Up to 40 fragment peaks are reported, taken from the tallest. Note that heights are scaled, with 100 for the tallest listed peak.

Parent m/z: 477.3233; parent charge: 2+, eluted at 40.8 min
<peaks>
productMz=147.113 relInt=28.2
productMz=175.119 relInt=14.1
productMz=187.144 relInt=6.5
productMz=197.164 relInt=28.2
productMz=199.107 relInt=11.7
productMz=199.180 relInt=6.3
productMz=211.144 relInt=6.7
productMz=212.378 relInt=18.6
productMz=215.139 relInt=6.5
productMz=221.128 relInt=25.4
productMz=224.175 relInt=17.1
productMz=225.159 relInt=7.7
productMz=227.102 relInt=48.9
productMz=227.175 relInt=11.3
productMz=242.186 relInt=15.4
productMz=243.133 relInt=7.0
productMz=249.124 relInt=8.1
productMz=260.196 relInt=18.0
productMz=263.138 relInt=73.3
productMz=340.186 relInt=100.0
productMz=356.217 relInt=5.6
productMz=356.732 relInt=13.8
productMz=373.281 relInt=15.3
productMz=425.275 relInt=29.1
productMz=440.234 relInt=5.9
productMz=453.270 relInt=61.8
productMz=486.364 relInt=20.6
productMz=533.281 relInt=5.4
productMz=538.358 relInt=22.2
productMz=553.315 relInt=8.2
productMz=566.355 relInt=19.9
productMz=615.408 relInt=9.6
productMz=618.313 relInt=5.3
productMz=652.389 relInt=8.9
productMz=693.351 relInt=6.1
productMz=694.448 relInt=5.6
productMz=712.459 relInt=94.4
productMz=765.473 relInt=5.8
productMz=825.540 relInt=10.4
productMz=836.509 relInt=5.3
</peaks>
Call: KLPELLLK
Conf.: almost certain, 99%
Could also be: n/a
PTMs: none
Molecular formula: C46H84N10O11
Calculated mass: 952.6321 Da
Precursor mass error: -0.1 ppm
Intensity explained: 54%
Bond coverage: 7 of 7
Taxon: Homo sapiens
Order not shown by the fragments: none
Fragment ions: 147.113 is y1 | 224.175 is b2-18 | 225.159 is b2-17 | 242.186 is b2 | 260.196 is y2 | 340.186 is internal LPE | 356.217 is internal ELL | 356.732 is y6^2 | 373.281 is y3 | 453.270 is internal LPEL | 486.364 is y4 | 566.355 is internal PELLL | 615.408 is y5 | 694.448 is b6 | 712.459 is y6 | 825.540 is y7

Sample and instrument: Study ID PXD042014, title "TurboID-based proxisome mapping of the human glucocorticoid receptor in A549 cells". The analysed material came from Homo sapiens. Sample details: strain: A549; material: cells; extract: streptavidin pull-down of biotinylated proteins. Proteins were digested with trypsin. Fragmentation by HCD; spectra measured on Q Exactive HF.